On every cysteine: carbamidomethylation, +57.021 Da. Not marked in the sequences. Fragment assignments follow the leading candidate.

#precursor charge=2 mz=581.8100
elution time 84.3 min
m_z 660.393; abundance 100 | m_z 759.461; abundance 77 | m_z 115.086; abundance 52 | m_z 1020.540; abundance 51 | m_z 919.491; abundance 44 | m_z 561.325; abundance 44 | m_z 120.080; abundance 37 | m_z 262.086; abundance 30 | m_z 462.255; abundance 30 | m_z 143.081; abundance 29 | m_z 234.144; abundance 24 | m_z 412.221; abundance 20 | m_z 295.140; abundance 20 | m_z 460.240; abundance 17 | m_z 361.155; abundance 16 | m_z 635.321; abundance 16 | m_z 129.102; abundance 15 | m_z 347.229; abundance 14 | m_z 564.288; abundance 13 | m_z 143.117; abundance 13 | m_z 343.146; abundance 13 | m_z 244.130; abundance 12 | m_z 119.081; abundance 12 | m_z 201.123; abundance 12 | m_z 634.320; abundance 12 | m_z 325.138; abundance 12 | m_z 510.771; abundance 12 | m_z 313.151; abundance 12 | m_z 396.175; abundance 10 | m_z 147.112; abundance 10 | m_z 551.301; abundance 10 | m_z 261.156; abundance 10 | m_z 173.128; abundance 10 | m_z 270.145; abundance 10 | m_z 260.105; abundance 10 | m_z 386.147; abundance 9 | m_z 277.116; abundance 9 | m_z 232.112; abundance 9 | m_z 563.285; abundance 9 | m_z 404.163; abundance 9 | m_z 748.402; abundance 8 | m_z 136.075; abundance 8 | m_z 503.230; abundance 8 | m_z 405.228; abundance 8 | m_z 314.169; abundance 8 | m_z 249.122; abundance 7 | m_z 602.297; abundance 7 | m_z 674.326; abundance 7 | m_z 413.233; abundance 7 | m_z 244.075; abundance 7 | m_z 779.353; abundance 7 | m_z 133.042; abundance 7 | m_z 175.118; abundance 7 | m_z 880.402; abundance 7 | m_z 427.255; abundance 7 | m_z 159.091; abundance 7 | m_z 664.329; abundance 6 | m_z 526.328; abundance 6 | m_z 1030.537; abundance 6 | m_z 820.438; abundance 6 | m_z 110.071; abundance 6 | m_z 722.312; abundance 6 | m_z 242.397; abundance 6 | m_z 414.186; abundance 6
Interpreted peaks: 147.11 -> y1, 234.14 -> y2, 347.23 -> y3, 462.26 -> y4, 561.33 -> y5, 660.39 -> y6, 759.46 -> y7, 919.49 -> y8, 1020.54 -> y9, 510.77 -> y9^2, 143.08 -> b1, 244.13 -> b2, 404.16 -> b3, 503.23 -> b4, 602.30 -> b5, 129.10 -> y1-H2O, 386.15 -> b3-H2O, 115.09 -> a1, 173.13 -> int. IS-CO, 201.12 -> int. IS, 232.11 -> int. CV-CO, 244.08 -> int. TC-H2O, 260.11 -> int. CV, 262.09 -> int. TC, 314.17 -> int. VVD, 343.15 -> int. TCV-H2O, 361.16 -> int. TCV, 427.26 -> int. VVDI, 133.04 -> immonium C(cam)
Likeliest peptide: [Carbamyl]-VTCVVVDISK
Reliability: likely

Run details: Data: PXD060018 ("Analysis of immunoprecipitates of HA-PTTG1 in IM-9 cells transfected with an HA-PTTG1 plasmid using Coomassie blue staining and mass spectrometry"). In terms of species, the sample is from Homo sapiens. Sample conditions: strain: IM-9; material: cells; genotype: overexpression of HA-PTTG1; treatment: anti-HA immunoprecipitation (bait HA-PTTG1); extract: anti-HA agarose immunoprecipitate, SDS-PAGE gel bands. The protease here was trypsin. Precursors were fragmented using HCD; instrument: LTQ Orbitrap.